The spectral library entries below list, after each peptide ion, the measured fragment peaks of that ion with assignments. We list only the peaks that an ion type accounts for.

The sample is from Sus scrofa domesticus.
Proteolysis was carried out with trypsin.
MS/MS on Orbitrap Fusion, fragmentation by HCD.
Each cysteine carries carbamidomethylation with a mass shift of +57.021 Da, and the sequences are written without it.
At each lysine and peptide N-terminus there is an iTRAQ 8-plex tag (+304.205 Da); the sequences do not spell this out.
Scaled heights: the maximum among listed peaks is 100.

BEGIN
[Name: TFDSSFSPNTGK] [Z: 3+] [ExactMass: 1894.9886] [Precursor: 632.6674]
No.	ProductMz	I	annotation
1	406.255	18	b1
2	445.744	32	y6-NH3++
3	451.313	100	y1
4	508.337	30	y2
5	553.324	9	b2
6	609.383	23	y3
7	668.348	26	b3
8	723.428	15	y4
9	755.387	11	b4
10	820.485	12	y5
11	824.407	30	b5-H2O
12	842.417	17	b5
13	890.483	45	y6-NH3
END
Match confidence: 0.99